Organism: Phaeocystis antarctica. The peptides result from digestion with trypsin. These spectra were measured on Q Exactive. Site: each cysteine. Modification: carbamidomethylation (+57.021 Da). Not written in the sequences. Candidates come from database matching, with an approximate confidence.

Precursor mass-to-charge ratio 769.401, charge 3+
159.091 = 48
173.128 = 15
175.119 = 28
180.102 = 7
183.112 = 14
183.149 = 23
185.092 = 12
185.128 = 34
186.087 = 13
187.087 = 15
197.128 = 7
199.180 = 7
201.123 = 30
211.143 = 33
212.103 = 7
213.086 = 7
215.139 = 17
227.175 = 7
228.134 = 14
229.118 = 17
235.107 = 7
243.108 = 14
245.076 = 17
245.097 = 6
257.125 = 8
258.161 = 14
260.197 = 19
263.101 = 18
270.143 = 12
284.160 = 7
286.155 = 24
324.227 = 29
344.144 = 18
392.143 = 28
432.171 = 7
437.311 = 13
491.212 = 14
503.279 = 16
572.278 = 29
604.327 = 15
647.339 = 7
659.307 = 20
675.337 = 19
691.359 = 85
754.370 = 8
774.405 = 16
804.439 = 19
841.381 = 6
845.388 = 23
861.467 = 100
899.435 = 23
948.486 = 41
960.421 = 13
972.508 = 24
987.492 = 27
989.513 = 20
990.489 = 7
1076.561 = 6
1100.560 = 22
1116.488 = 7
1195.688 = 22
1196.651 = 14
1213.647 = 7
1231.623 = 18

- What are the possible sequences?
  ALFDEVVTSLNQQGISTNELK
Confidence: high

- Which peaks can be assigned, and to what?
  260.197 = y2, 503.279 = y4, 604.327 = y5, 691.359 = y6, 804.439 = y7, 861.467 = y8, 989.513 = y9, 1231.623 = y11, 185.128 = b2, 675.337 = b6, 774.405 = b7, 972.508 = y9-17, 1100.560 = y10-17, 647.339 = a6, 344.144 = int. DEV, 392.143 = int. FDE, 432.171 = int. STNE, 491.212 = int. FDEV

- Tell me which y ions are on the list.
  y2, y4, y5, y6, y7, y8, y9 and y11.

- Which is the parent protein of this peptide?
  Myosin motor domain-containing protein (PANT1444_LOCUS8416, A0A7S0HLT6), residues 237 to 257.

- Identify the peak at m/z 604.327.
  m/z: 604.327 | Ion: y5 | Description: the last 5 residues (TNELK), charge 1+

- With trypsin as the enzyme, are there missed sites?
  Zero.